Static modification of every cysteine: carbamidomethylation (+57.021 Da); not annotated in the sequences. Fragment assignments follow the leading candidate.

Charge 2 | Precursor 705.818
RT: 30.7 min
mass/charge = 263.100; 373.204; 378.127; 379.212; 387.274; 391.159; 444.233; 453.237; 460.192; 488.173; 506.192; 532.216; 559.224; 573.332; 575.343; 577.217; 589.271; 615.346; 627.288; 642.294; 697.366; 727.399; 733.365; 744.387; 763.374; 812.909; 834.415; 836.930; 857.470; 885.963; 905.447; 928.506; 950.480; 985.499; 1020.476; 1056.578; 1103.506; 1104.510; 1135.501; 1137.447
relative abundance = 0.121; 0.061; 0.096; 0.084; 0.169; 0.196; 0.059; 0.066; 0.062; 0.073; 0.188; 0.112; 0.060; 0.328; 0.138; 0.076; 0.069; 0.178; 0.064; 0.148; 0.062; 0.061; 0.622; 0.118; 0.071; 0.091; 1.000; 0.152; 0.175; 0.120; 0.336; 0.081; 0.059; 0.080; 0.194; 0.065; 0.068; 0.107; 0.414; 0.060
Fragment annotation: 387.274 is y3+ +LVR, 573.332 is y5+ +GE, 733.365 is y6+ +C, 834.415 is y7+ +T, 905.447 is y8+ +A, 1020.476 is y9+ +D, 1135.501 is y10+ +D, 391.159 is b4+, 506.192 is b5+ +D, 577.217 is b6+ +A, 1137.447 is b11+, 488.173 is b5-H2O+, 263.100 is internal FD, 378.127 is internal FDD
First choice: AGFDDATCGELVR
Confidence: almost certain, 99%
Modified residues: only the fixed ones | Chemical formula: C58H91N17O22S | Monoisotopic mass: 1409.6245 Da | Share of listed intensity explained: 62% | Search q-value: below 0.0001 | Organism: Caulobacter vibrioides | Measured neutral mass: 1409.621 Da | Order not fixed by the main ion series: A1-F3, G9-E10, V12-R13

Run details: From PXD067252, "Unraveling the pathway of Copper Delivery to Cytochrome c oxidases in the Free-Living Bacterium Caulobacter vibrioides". The sample originates from Caulobacter vibrioides NA1000. Recorded for this sample: strain: NA1000; material: whole cells. Proteins were digested with trypsin. Mass spectrometer: timsTOF Pro.